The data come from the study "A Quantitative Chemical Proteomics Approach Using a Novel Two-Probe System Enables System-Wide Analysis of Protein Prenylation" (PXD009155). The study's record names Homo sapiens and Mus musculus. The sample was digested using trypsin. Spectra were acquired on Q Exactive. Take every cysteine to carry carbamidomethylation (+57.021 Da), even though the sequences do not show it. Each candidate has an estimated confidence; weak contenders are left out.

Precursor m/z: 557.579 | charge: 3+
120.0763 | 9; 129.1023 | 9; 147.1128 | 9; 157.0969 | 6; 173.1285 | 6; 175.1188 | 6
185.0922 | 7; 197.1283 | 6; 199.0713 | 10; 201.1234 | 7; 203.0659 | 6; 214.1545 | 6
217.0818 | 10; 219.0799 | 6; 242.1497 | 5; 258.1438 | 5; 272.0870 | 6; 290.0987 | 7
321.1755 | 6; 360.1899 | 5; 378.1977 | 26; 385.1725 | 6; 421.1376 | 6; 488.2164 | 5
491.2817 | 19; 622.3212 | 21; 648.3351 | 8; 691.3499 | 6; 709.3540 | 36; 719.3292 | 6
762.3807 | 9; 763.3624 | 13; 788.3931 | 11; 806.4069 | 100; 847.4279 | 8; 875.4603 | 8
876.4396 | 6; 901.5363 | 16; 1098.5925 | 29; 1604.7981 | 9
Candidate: MSDSLDTDPSMLGSSK (0.99)
Monoisotopic mass: 1669.7175 Da; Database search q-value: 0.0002; From protein: Ras-related protein Rab-3B (RAB3B, P20337); Protein positions: 187-202; Precursor neutral mass: 1669.715 Da; Order not fixed by the main ion series: M1-S2, D3-S4, L5-D8
Peak assignments:
147.1128 y1
321.1755 y3
378.1977 y4
491.2817 y5
622.3212 y6
709.3540 y7
806.4069 y8
219.0799 b2
421.1376 b4
129.1023 y1-18
360.1899 y4-18
691.3499 y7-18
788.3931 y8-18
157.0969 internal-PS-28
173.1285 internal-SL-28
185.0922 internal-PS
199.0713 internal-DT-18
201.1234 internal-SL
203.0659 internal-SD
217.0818 internal-DT
258.1438 internal-LGS
272.0870 internal-SDS-18
290.0987 internal-SDS